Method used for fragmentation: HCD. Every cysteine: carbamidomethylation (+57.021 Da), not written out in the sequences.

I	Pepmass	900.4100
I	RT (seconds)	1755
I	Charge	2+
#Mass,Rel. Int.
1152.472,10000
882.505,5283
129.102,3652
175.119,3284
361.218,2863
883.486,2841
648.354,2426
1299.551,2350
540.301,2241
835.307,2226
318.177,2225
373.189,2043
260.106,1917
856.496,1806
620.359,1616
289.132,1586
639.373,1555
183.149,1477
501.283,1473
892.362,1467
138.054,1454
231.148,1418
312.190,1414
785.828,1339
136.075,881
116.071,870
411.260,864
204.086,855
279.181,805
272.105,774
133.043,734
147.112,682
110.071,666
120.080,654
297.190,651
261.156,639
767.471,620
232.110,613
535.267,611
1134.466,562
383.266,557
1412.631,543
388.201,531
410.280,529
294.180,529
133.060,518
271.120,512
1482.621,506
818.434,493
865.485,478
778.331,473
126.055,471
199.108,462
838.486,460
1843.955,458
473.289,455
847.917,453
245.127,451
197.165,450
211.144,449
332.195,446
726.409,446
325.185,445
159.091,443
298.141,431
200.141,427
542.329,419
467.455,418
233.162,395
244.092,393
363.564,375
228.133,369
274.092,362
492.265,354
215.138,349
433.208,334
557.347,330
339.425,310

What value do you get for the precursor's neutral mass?
1798.805 Da; that is (m/z − 1.00728) times 2.

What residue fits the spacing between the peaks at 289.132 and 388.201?
A residue mass of 99.068, that of valine (V), matches the observed gap of 99.069.

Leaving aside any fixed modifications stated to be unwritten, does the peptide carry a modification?
Yes, the peptide bears deamidation on N13.

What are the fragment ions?
147.112 = y1 | 261.156 = y2 | 318.177 = y3 | 433.208 = y4 | 892.362 = y9 | 1152.472 = y11 | 1299.551 = y12 | 1412.631 = y13 | 289.132 = b2 | 388.201 = b3 | 501.283 = b4 | 648.354 = b5 | 129.102 = y1-H2O | 271.120 = b2-H2O | 272.105 = b2-NH3 | 473.289 = a4 | 620.359 = a5 | 373.189 = int CVL | 120.080 = imm. F | 133.043 = imm. C(cam) | 136.075 = imm. Y

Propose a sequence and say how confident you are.
KCVLFPYGGCQGN(deam)GNK (confidence 95%)

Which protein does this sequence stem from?
Protein AMBP (AMBP, P02760), residues 311 to 326.

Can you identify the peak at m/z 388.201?
m/z 388.201 is b3: the first 3 residues (KCV), charge 1+.

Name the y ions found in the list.
y1, y2, y3, y4, y9, y11, y12 and y13.